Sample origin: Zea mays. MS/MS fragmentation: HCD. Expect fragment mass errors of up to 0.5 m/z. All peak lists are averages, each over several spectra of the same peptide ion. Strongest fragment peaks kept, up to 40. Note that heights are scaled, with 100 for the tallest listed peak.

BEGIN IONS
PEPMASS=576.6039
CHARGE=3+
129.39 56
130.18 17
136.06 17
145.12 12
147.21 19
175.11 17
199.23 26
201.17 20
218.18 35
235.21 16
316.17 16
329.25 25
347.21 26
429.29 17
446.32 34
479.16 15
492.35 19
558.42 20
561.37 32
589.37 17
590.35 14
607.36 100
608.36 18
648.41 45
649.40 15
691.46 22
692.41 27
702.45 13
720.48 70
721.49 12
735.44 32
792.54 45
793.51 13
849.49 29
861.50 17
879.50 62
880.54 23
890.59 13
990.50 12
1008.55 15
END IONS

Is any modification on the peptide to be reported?
No, none to report.

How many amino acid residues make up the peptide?
16 residues.

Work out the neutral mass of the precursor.
It comes to 1726.790 Da, via (m/z − 1.00728) × 3.

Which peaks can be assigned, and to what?
136.06: Y immonium, 147.21: y1, 201.17: y2-NH3, 218.18: y2, 329.25: y3-H2O, 347.21: y3, 429.29: y4-NH3, 446.32: y4, 492.35: b4, 561.37: y5, 589.37: b5-H2O, 607.36: b5, 608.36: b5 iso1, 648.41: y6, 649.40: y6 iso1, 691.46: b13(2+), 692.41: a6, 702.45: b6-H2O, 720.48: b6, 721.49: b6 iso1, 735.44: y7, 792.54: y8, 793.51: y8 iso1, 849.49: b7, 861.50: y9-H2O, 879.50: y9, 880.54: y9 iso1, 990.50: y10-H2O, 1008.55: y10

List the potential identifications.
1. KYAEDIESGSSDVEAK: 0.99

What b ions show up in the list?
b4, b5, b6, b7 and b13.